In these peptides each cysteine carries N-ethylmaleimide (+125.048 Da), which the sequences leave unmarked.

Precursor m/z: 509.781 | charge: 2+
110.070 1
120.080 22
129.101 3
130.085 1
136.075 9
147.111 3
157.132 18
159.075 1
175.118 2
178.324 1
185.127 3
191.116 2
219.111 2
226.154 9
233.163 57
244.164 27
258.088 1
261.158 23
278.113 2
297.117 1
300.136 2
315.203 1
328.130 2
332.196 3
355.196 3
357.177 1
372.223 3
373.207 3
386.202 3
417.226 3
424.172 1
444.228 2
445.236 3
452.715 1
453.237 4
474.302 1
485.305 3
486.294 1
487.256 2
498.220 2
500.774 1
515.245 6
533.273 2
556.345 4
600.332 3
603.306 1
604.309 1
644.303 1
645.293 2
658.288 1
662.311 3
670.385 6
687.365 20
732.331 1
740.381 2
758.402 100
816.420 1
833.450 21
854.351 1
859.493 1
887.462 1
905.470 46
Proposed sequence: IFASNLEPK
Match confidence: 0.99
Next best: none found
Modified residues: none | Chemical formula: C47H75N11O14 | Monoisotopic mass: 1017.5495 Da | Share of listed intensity explained: 75% | Backbone bonds with an ion: 8 of 8 | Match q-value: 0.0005 | Order not fixed by the main ion series: none
Labelled peaks: 120.080 (F immonium) | 129.101 (y1-H2O+) | 130.085 (y1-NH3+) | 147.111 (y1+) | 159.075 (int. AS) | 191.116 (int. FA-CO) | 219.111 (int. FA) | 226.154 (y2-H2O+) | 233.163 (a2+) | 244.164 (y2+) | 261.158 (b2+) | 332.196 (b3+) | 355.196 (y3-H2O+) | 357.177 (int. NLE) | 373.207 (y3+) | 386.202 (int. ASNL) | 444.228 (y8-H2O++) | 453.237 (y8++) | 486.294 (y4+) | 500.774 (p-H2O++) | 533.273 (b5+) | 600.332 (y5+) | 687.365 (y6+) | 758.402 (y7+) | 887.462 (y8-H2O+) | 905.470 (y8+)

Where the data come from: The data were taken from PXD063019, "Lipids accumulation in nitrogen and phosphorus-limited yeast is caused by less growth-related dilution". Species in the dataset: Yarrowia lipolytica and Rhodotorula toruloides. The sample: strain: IFO0880; material: cells; method: label-free data-dependent acquisition, Orbitrap Fusion Lumos. The proteins had been digested by trypsin. Fragmentation used: HCD.